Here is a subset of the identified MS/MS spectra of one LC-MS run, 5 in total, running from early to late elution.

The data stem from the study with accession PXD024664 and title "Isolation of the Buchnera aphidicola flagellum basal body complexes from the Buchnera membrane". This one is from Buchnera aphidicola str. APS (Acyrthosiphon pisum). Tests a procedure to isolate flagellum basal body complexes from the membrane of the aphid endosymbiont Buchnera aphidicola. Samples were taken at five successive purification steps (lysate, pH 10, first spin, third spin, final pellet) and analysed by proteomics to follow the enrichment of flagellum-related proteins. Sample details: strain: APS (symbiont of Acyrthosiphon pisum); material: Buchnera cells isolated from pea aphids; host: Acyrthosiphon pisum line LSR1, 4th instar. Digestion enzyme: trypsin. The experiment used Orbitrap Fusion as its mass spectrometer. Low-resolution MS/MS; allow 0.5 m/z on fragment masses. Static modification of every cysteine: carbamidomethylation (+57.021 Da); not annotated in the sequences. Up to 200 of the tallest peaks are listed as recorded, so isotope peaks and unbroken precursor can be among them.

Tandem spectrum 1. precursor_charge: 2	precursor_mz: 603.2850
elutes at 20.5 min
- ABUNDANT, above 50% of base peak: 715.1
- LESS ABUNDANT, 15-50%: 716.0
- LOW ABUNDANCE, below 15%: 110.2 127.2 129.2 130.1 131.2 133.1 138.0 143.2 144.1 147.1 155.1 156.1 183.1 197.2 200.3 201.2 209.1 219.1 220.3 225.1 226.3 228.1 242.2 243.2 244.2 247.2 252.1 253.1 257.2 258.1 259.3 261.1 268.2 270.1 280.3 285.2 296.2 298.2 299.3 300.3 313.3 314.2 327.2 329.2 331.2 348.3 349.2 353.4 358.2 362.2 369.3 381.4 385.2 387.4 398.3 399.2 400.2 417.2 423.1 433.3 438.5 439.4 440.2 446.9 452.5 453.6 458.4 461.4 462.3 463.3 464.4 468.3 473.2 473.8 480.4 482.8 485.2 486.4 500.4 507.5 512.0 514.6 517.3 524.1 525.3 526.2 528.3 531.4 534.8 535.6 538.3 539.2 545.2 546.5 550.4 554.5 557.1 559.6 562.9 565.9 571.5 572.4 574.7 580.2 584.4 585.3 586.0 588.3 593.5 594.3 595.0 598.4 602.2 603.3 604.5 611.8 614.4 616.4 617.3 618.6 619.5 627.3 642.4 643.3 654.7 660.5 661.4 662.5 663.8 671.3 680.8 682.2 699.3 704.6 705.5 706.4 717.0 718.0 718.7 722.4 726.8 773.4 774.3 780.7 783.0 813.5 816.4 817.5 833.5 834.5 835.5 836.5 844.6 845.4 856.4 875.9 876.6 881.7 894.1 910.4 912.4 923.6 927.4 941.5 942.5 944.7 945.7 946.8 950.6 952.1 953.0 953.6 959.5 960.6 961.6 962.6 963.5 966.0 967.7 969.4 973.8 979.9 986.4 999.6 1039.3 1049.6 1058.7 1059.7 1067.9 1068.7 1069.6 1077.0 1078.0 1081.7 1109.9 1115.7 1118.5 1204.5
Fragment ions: y2 +NK at 261.1 | y3 +H at 398.3 | y4 +F at 545.2 | y5 +D at 660.5 | y6 +L at 773.4 | y7 +A at 844.6 | y8 +D at 959.5 | b2 +M(+15.99)V at 247.2 | b3 +D at 362.2 | b8 at 945.7 | a2 at 219.1 | y3 M+1 at 399.2 | y5 M+1 at 661.4 | y6 M+1 at 774.3 | y7 M+1 at 845.4 | b8 M+1 at 946.8 | y8 M+1 at 960.6
Proposed peptide: M(+15.99)VDALDFHNK - high, 90%

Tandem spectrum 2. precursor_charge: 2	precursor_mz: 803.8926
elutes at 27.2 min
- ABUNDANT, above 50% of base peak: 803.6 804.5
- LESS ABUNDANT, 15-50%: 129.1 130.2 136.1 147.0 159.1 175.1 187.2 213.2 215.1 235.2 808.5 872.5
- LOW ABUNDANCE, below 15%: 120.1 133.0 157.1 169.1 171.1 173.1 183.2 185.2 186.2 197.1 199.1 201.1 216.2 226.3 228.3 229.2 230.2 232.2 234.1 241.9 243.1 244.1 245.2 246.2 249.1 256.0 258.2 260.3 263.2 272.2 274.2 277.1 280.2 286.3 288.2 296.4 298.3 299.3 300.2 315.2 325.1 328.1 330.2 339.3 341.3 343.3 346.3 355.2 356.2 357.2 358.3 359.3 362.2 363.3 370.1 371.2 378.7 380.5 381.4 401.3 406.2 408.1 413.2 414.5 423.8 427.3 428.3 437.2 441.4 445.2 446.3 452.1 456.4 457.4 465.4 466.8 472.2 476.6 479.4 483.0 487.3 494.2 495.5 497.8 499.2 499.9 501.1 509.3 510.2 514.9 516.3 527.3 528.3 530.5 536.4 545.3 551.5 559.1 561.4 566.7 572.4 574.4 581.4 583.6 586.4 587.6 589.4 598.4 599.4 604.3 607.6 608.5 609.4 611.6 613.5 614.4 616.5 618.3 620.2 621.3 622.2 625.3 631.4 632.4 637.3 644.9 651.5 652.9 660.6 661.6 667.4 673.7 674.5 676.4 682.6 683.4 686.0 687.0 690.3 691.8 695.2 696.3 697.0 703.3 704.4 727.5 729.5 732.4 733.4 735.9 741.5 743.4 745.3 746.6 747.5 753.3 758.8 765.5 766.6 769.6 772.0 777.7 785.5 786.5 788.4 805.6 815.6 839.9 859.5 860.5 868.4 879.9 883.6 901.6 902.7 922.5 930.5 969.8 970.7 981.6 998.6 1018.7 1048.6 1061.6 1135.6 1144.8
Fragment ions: y1 +K at 147.0 | y3 +PH at 381.4 | y8 at 872.5 | b2 +TI at 215.1 | b3 +D at 330.2 | b5 +YE at 622.2 | y1-H2O at 129.1 | b2-H2O at 197.1 | b5-H2O at 604.3 | a2 at 187.2 | imm. Y at 136.1
Proposed peptide: TIDYEIGSSIM(+15.99)PHK - high, 90%

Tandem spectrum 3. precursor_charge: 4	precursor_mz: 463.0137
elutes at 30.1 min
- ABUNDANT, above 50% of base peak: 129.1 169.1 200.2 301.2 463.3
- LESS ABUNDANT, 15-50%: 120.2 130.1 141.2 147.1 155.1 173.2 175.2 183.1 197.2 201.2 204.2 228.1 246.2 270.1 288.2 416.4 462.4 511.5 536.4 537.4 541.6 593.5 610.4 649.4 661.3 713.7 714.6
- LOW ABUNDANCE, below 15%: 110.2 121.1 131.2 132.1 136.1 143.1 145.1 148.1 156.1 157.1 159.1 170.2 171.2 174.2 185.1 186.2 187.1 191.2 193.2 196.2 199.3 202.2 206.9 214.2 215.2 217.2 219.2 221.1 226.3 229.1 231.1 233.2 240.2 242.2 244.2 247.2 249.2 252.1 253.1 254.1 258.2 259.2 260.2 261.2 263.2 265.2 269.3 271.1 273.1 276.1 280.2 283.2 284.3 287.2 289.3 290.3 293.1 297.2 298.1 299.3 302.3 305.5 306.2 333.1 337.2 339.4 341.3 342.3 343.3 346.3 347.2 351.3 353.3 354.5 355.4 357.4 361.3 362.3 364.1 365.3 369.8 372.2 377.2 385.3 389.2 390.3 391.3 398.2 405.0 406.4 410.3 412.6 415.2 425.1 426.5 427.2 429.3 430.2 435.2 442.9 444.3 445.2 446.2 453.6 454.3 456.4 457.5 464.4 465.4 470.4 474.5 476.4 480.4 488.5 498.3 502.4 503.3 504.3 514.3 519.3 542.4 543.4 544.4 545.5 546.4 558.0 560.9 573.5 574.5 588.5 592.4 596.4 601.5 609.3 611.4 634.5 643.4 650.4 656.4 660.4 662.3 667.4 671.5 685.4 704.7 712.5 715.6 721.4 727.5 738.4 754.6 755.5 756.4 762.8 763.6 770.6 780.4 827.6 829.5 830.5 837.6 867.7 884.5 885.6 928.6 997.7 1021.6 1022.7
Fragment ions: y1 +K at 147.1 | y2 +G at 204.2 | y3 +P at 301.2 | y4 +K at 429.3 | y6 +EL at 671.5 | y8 +NV at 884.5 | y9 +H at 1021.6 | y9 2+ at 511.5 | y13 2+ at 713.7 | b2 +NI at 228.1 | y1-H2O at 129.1 | y2-NH3 at 187.1 | y3-H2O at 283.2 | a2 at 200.2 | a3 at 297.2 | imm. F at 120.2 | y8 M+1 at 885.6 | y9 M+1 at 1022.7
Proposed peptide: NIPVGTFVHNVELKPGK - very high, 99%

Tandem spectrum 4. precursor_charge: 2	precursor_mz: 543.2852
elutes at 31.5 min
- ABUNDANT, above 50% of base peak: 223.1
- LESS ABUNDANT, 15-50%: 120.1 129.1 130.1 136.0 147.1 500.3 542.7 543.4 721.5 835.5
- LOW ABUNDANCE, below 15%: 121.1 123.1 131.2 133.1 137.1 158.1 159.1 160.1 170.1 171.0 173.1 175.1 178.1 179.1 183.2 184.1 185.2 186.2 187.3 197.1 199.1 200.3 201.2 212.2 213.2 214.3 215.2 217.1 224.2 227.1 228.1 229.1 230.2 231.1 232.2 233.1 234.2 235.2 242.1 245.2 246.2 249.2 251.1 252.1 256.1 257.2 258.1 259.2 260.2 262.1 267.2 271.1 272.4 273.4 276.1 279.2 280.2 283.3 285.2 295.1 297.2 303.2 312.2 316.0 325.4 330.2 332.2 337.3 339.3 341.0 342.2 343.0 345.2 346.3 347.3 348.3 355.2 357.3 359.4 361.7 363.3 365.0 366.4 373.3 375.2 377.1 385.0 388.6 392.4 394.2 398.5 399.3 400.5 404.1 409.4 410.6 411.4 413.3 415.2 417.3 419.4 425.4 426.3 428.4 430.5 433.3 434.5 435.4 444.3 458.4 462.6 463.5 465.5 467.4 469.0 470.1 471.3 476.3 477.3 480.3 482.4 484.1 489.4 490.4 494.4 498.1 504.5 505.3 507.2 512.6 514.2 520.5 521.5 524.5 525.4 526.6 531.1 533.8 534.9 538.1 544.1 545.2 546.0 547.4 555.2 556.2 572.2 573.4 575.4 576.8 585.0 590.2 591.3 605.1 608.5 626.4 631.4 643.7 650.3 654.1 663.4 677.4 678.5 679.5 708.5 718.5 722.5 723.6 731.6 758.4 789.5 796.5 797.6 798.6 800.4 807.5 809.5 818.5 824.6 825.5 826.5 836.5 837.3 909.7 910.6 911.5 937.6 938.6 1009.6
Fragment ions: y1 +K at 147.1 | y4 +FTV at 494.4 | y5 +N at 608.5 | y6 +L at 721.5 | y7 +N at 835.5 | b2 +SY at 251.1 | y1-H2O at 129.1 | y7-NH3 at 818.5 | b2-H2O at 233.1 | a2 at 223.1 | imm. F at 120.1 | imm. Y at 136.0 | y6 M+1 at 722.5 | y7 M+1 at 836.5
Proposed peptide: SYNLNFTVK - very high, 99%

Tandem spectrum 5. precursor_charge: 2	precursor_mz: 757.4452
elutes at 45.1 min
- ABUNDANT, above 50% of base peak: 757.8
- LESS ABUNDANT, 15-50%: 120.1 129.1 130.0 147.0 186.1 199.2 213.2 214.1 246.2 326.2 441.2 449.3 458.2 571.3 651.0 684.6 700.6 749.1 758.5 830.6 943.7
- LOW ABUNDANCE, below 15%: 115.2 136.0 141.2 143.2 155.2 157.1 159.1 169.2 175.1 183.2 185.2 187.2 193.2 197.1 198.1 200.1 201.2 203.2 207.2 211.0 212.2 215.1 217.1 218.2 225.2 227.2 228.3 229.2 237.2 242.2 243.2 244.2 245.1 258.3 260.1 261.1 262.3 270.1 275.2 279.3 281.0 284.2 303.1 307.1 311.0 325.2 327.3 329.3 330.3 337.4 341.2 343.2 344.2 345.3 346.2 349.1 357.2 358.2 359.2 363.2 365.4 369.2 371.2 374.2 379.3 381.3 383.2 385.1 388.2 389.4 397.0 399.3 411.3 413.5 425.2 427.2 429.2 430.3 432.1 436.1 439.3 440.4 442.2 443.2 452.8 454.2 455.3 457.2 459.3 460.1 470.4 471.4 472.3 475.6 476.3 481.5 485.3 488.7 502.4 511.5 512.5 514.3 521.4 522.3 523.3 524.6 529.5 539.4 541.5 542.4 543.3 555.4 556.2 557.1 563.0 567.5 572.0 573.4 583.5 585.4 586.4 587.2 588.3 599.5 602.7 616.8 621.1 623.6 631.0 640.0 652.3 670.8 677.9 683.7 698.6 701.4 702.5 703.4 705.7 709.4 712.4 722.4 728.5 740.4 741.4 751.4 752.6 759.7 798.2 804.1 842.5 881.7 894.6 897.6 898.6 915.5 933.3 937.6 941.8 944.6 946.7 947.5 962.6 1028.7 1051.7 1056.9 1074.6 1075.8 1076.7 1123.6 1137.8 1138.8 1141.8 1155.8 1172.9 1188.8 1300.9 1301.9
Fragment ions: y1 +K at 147.0 | y2 +V at 246.2 | y3 +I at 359.2 | y5 +TL at 573.4 | y6 +E at 702.5 | y7 +K at 830.6 | y8 +I at 943.7 | y9 +I at 1056.9 | y11 +ED at 1300.9 | y11 2+ at 651.0 | y12 2+ +V at 700.6 | b3 +NVE at 343.2 | b4 +D at 458.2 | b5 +I at 571.3 | y1-H2O at 129.1 | y2-H2O at 228.3 | b2-NH3 at 197.1 | b3-H2O at 325.2 | b3-NH3 at 326.2 | b4-NH3 at 441.2 | a2 at 186.1 | a5 at 543.3 | b4 M+1 at 459.3 | y8 M+1 at 944.6 | y11 M+1 at 1301.9
Proposed peptide: NVEDIIKETLIVK - very high, 99%